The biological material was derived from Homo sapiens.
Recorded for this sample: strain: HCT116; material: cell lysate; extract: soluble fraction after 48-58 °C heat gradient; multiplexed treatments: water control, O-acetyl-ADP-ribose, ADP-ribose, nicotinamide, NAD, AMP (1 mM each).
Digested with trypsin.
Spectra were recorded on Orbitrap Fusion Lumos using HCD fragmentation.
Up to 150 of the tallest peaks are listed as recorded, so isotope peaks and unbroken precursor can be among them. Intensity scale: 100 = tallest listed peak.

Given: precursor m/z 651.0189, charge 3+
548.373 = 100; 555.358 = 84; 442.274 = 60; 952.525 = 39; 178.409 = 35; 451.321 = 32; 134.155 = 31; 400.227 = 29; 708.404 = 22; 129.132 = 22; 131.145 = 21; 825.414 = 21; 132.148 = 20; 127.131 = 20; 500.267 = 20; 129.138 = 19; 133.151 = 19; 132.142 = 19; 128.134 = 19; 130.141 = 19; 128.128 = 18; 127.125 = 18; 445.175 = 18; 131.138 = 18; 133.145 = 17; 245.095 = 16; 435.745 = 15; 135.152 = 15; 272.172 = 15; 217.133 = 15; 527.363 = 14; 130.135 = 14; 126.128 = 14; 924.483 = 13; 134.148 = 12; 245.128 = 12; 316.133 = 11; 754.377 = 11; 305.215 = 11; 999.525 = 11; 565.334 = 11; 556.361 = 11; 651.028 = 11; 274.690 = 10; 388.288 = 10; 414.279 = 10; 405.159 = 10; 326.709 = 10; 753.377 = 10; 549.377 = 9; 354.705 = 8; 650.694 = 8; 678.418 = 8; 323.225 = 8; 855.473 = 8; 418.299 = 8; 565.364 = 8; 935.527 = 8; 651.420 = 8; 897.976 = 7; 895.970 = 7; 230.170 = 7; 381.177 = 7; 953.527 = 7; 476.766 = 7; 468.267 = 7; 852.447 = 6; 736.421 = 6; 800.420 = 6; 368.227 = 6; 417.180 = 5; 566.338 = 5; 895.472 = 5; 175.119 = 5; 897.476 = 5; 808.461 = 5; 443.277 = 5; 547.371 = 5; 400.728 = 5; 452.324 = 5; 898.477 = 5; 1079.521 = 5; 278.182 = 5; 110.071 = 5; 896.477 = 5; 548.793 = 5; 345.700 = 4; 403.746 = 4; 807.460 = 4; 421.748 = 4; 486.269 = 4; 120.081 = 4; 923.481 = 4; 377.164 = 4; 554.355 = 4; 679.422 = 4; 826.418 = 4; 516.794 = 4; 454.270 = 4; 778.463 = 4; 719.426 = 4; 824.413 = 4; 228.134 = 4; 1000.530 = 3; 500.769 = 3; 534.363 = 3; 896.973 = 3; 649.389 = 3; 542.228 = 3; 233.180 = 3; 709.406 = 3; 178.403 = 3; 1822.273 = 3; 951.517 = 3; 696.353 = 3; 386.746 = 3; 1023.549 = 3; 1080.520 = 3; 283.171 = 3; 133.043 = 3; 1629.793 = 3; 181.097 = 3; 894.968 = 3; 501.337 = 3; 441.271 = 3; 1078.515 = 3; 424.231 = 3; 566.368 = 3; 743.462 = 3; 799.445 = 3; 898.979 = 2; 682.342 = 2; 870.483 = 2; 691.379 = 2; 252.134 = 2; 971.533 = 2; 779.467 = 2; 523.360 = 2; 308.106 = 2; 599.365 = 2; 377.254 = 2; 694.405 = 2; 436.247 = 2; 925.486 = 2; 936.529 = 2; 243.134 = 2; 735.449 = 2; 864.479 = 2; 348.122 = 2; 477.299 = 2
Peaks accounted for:
m/z 548.373: y2
m/z 555.358: b2
m/z 442.274: b1
m/z 952.525: y5
m/z 451.321: y1
m/z 134.155: tag reporter
m/z 400.227: b4 2+
m/z 708.404: y3
m/z 129.132: tag reporter
m/z 131.145: tag reporter
m/z 132.148: tag reporter
m/z 127.131: tag reporter
m/z 500.267: b6 2+
m/z 129.138: tag reporter
m/z 133.151: tag reporter
m/z 132.142: tag reporter
m/z 128.134: tag reporter
m/z 130.141: tag reporter
m/z 128.128: tag reporter
m/z 127.125: tag reporter
m/z 445.175: internal PM[Oxidation]AE
m/z 131.138: tag reporter
m/z 133.145: tag reporter
m/z 245.095: internal PM[Oxidation]
m/z 435.745: b5 2+
m/z 135.152: tag reporter
m/z 217.133: internal PF-CO
m/z 527.363: a2
m/z 130.135: tag reporter
m/z 126.128: tag reporter
m/z 134.148: tag reporter
m/z 245.128: internal PF
m/z 316.133: internal PM[Oxidation]A
m/z 305.215: cleaved tag
m/z 999.525: b6
m/z 556.361: b2 M+1
m/z 274.690: y2 2+
m/z 414.279: a1
m/z 405.159: internal PFC[Carbamidomethyl]
m/z 326.709: b3 2+
m/z 549.377: y2 M+1
m/z 354.705: y3 2+
m/z 855.473: y4
m/z 935.527: b6-CH4SO
m/z 953.527: y5 M+1
m/z 476.766: y5 2+
m/z 443.277: b1 M+1
m/z 400.728: b4 2+ M+1
m/z 452.324: y1 M+1
m/z 278.182: b2 2+
m/z 110.071: H immonium
m/z 548.793: b7 2+
m/z 120.081: F immonium
m/z 1000.530: b6 M+1
m/z 500.769: b6 2+ M+1
m/z 542.228: internal PM[Oxidation]AEP
m/z 709.406: y3 M+1
m/z 133.043: C(cam) immonium
m/z 799.445: b4
m/z 870.483: b5
m/z 691.379: y3-NH3
m/z 971.533: a6
m/z 308.106: internal FC[Carbamidomethyl]
m/z 436.247: b5 2+ M+1
m/z 936.529: b6-CH4SO M+1
m/z 735.449: b4-CH4SO
m/z 348.122: internal M[Oxidation]AE
Assignment: [TMTpro]-HIPM[Oxidation]AEPFC[Carbamidomethyl]PK[TMTpro]
Reliability: 99%
Next best: none
Modifications: a TMTpro tag on the N-terminus, oxidation on M4, carbamidomethylation on C9 and a TMTpro tag on K11
Mass error: -0.2 ppm
Matched intensity: 70%
Bond coverage: 10 of 10
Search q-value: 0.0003
From protein: S-methyl-5'-thioadenosine phosphorylase (MTAP, Q13126)
Species: Homo sapiens
Precursor neutral mass: 1950.035 Da
Residues whose order the peaks leave open: none